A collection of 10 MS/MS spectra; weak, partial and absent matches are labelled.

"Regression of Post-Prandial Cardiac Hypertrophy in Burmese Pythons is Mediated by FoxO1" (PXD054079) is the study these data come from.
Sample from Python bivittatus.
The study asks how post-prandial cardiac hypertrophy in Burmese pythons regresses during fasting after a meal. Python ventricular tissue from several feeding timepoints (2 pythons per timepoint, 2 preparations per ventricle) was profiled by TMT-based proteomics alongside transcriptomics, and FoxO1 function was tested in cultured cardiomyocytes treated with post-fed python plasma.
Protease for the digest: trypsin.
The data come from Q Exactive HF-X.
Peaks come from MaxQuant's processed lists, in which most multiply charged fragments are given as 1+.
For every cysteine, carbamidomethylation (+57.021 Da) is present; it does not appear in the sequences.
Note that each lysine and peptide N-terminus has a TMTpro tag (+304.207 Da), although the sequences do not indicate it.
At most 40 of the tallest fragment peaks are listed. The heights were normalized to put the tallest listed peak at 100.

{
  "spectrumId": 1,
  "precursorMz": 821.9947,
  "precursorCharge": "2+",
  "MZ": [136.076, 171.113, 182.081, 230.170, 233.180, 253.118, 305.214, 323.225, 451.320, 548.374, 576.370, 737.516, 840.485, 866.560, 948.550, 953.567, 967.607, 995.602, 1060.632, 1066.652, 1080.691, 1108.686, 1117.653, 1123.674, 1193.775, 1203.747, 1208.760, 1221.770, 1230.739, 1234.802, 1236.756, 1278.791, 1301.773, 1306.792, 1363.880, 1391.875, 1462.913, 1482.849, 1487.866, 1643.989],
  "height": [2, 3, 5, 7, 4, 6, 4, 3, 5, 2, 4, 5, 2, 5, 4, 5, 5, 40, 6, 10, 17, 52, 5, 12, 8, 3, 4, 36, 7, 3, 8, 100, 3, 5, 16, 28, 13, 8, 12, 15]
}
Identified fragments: 451.32 -> y1, 840.49 -> y4, 953.57 -> y5, 576.37 -> b3, 548.37 -> a3, 305.21 -> whole tag
Top candidate: TGLNINQFK (prob. 60%); alternatively something else (prob. 40%)

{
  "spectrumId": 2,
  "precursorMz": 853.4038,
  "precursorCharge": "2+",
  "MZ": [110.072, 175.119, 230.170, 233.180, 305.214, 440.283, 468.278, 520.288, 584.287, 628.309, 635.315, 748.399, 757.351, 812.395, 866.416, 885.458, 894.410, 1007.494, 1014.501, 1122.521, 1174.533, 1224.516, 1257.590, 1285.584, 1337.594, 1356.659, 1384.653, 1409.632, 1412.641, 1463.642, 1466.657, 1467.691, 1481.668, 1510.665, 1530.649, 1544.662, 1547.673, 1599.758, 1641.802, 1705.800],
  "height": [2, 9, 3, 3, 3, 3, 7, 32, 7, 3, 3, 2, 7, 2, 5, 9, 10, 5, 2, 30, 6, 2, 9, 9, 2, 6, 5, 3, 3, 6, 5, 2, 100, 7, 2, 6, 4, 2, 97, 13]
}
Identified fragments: 175.12 -> y1, 584.29 -> y4, 812.40 -> y6, 468.28 -> b1, 628.31 -> b2, 757.35 -> b3, 894.41 -> b4, 1007.49 -> b5, 1122.52 -> b6, 1285.58 -> b7, 1384.65 -> b8, 520.29 -> y4-CH4SO, 635.32 -> y5-CH4SO, 748.40 -> y6-CH4SO, 885.46 -> y7-CH4SO, 1014.50 -> y8-CH4SO, 1174.53 -> y9-CH4SO, 1467.69 -> b9-CH4SO, 440.28 -> a1, 866.42 -> a4, 1257.59 -> a7, 1356.66 -> a8, 1705.80 -> precursor, 110.07 -> immonium H, 305.21 -> whole tag
Top candidate: YCEHLDYVM(ox)R (prob. 99%)

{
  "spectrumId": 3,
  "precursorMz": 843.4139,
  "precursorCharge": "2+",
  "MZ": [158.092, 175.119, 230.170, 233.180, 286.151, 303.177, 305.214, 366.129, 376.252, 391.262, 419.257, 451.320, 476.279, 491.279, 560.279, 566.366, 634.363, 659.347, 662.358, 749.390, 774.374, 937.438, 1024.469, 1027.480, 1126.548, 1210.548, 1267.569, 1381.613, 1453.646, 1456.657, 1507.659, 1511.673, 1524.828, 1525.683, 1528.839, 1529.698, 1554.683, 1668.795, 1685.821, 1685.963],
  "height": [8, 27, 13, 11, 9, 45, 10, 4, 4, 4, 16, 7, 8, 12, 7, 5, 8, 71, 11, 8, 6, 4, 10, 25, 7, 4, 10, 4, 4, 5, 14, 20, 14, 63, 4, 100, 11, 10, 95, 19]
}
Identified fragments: 175.12 -> y1, 303.18 -> y2, 560.28 -> y4, 659.35 -> y5, 774.37 -> y6, 937.44 -> y7, 1024.47 -> y8, 1210.55 -> y9, 1267.57 -> y10, 419.26 -> b1, 476.28 -> b2, 662.36 -> b3, 749.39 -> b4, 1027.48 -> b6, 1126.55 -> b7, 158.09 -> y1-NH3, 286.15 -> y2-NH3, 391.26 -> a1, 634.36 -> a3, 1685.82 -> precursor, 366.13 -> internal SYD, 305.21 -> whole tag
Top candidate: NGWSYDVQEQR (prob. 99%)

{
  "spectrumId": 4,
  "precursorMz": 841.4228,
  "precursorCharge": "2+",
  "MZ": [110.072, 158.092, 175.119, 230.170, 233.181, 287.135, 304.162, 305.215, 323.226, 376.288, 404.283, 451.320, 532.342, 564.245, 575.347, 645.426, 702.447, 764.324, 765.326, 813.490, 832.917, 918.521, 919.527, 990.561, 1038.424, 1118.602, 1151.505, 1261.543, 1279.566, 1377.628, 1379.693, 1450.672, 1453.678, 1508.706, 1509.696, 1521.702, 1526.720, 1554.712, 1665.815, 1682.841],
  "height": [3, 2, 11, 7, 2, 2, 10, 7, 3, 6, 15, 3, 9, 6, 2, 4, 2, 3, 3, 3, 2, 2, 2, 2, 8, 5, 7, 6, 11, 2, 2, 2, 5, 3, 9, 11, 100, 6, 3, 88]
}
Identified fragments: 175.12 -> y1, 304.16 -> y2, 564.25 -> y4, 764.32 -> y6, 404.28 -> b1, 532.34 -> b2, 645.43 -> b3, 702.45 -> b4, 918.52 -> b6, 1118.60 -> b8, 158.09 -> y1-NH3, 287.14 -> y2-NH3, 1261.54 -> y11-NH3, 376.29 -> a1, 832.92 -> precursor-NH3²⁺, 305.22 -> whole tag, 919.53 -> b6 iso1
Top candidate: VQLGSEAEMEER (prob. 99%)

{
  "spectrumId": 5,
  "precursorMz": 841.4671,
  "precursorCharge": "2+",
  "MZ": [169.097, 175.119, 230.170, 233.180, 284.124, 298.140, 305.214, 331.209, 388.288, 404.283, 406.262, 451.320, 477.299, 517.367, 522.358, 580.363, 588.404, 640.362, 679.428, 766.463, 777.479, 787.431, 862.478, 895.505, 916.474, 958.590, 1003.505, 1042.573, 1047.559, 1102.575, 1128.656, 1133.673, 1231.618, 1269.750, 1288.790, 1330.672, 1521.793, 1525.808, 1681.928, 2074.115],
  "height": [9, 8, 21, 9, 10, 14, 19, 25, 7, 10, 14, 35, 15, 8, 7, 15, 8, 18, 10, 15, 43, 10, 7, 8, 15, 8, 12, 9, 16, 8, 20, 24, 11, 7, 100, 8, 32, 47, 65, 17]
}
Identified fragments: 451.32 -> y1, 580.36 -> y2, 679.43 -> y3, 766.46 -> y4, 895.51 -> y5, 1042.57 -> y6, 406.26 -> b1, 477.30 -> b2, 640.36 -> b3, 787.43 -> b4, 916.47 -> b5, 1003.51 -> b6, 1102.58 -> b7, 1231.62 -> b8, 1681.93 -> precursor, 305.21 -> whole tag
Top candidate: TAYFESVEK (prob. 99%)

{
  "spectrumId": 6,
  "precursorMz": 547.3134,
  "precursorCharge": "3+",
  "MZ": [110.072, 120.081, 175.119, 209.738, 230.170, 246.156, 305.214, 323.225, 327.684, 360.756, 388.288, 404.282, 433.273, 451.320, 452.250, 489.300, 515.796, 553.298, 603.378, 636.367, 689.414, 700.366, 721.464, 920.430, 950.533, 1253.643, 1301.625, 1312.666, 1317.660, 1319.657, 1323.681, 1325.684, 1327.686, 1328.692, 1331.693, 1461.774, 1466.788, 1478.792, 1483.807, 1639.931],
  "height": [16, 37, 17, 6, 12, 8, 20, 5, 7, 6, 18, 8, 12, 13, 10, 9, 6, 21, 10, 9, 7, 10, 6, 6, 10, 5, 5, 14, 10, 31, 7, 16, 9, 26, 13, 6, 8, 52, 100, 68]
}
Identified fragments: 175.12 -> y1, 360.76 -> y3²⁺, 433.27 -> b1, 920.43 -> b5, 1639.93 -> precursor, 305.21 -> whole tag
Top candidate: QEENDKLR (prob. 90%)

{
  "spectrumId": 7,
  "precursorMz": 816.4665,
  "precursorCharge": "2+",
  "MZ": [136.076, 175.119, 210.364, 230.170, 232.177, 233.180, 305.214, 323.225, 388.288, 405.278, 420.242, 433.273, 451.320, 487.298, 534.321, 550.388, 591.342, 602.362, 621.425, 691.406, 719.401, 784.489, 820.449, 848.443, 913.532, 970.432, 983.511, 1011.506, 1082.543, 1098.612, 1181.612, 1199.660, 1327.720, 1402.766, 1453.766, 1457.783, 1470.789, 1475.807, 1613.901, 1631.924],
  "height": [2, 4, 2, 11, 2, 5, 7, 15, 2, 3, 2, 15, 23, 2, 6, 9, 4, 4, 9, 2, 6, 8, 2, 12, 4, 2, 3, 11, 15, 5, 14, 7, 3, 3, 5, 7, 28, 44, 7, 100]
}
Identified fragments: 451.32 -> y1, 550.39 -> y2, 621.43 -> y3, 784.49 -> y4, 913.53 -> y5, 1098.61 -> y7, 1199.66 -> y8, 433.27 -> b1, 534.32 -> b2, 591.34 -> b3, 719.40 -> b4, 848.44 -> b5, 1011.51 -> b6, 1082.54 -> b7, 1181.61 -> b8, 405.28 -> a1, 691.41 -> a4, 820.45 -> a5, 983.51 -> a6, 1631.92 -> precursor, 136.08 -> immonium Y, 305.21 -> whole tag
Top candidate: QTGQEYAVK (prob. 99%)

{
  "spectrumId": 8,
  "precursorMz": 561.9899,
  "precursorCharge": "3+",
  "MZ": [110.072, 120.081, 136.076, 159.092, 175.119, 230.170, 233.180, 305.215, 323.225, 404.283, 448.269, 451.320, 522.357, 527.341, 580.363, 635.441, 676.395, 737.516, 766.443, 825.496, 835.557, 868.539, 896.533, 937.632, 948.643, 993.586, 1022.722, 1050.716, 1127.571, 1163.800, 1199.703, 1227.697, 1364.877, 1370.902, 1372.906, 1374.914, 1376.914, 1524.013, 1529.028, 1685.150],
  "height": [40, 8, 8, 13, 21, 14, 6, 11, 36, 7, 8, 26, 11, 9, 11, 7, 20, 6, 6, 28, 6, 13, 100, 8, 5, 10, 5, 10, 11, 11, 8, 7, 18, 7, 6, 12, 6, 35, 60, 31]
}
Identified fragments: 451.32 -> y1, 580.36 -> y2, 766.44 -> y3, 404.28 -> b1, 676.40 -> b4, 159.09 -> immonium W, 305.22 -> whole tag
Top candidate: VSGQLEWEK (prob. 90%)

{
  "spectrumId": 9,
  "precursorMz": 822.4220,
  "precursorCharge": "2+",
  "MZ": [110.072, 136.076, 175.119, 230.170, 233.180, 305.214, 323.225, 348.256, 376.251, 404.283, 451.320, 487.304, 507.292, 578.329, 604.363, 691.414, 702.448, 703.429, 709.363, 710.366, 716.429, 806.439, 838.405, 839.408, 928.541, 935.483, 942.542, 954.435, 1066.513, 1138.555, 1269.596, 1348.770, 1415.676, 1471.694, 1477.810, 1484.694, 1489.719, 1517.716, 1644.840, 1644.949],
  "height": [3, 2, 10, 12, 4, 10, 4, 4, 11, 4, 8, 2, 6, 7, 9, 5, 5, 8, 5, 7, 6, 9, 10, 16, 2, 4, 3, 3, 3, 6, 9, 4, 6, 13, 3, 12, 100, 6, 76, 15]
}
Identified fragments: 175.12 -> y1, 709.36 -> y6, 838.41 -> y7, 1066.51 -> y9, 376.25 -> b1, 507.29 -> b2, 578.33 -> b3, 691.41 -> b4, 806.44 -> b5, 935.48 -> b6, 348.26 -> a1, 136.08 -> immonium Y, 305.21 -> whole tag
Top candidate: AMAIDESQYGVR (prob. 99%)

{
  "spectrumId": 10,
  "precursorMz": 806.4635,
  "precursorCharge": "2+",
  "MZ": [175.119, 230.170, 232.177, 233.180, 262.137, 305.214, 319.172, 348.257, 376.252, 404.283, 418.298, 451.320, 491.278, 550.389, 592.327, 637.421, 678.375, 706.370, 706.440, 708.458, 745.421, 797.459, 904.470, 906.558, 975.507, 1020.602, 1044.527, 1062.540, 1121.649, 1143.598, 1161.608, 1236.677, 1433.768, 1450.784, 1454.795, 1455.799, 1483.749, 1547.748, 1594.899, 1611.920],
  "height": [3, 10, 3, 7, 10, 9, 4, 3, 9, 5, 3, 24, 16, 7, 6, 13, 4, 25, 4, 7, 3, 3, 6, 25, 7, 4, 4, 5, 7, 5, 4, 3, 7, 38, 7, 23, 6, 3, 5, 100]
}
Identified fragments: 451.32 -> y1, 550.39 -> y2, 637.42 -> y3, 708.46 -> y4, 906.56 -> y6, 1020.60 -> y7, 1121.65 -> y8, 1236.68 -> y9, 376.25 -> b1, 491.28 -> b2, 592.33 -> b3, 706.37 -> b4, 904.47 -> b6, 975.51 -> b7, 1062.54 -> b8, 1161.61 -> b9, 1044.53 -> b8-H2O, 1143.60 -> b9-H2O, 348.26 -> a1, 678.38 -> a4, 797.46 -> precursor-H2O²⁺, 1611.92 -> precursor, 305.21 -> whole tag
Top candidate: ADTNPTASVK (prob. 99%)